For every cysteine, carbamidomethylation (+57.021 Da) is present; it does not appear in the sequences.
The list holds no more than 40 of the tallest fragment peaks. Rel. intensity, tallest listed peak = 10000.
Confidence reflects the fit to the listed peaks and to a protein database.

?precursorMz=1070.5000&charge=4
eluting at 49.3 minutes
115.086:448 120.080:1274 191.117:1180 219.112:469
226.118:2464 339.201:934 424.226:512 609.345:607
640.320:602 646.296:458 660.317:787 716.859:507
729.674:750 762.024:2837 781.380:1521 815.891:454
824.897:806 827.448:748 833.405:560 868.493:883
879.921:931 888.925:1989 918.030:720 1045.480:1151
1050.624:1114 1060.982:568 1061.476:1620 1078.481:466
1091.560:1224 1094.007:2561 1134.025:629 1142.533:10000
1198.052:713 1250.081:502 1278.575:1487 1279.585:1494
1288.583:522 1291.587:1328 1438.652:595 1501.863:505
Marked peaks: y(11) = 1291.587, y(11)^2 = 646.296, y(18)^2 = 1045.480, y(19)^2 = 1094.007, y(19)^3 = 729.674, y(20)^2 = 1142.533, y(20)^3 = 762.024, y(22)^2 = 1250.081, b(2) = 219.112, b(8) = 827.448, y(20)-NH3^2 = 1134.025, y(21)-NH3^2 = 1198.052, a(2) = 191.117, int. PQ = 226.118, int. PQL = 339.201, int. PQLGGR = 609.345, immonium F = 120.080
Plausible peptides: {"AFPQLGGRPGPEGEGSLESQPPPLQTQACPESSCLREGEK picked at isotope +1": "35%", "AFPQ[+0.9840]LGGRPGPEGEGSLESQPPPLQTQACPESSCLREGEK": "15%", "AFPQLGGRPGPEGEGSLESQ[+0.9840]PPPLQTQACPESSCLREGEK": "10%"}
Observed mass: 4277.971 Da (M+1 peak)

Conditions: Sample organism: Homo sapiens. Experimental condition: strain: HEK293; material: cells; extract: total proteome; method: SILAC labelling; fraction: 10. Proteolysis: trypsin. Fragmentation was carried out by HCD.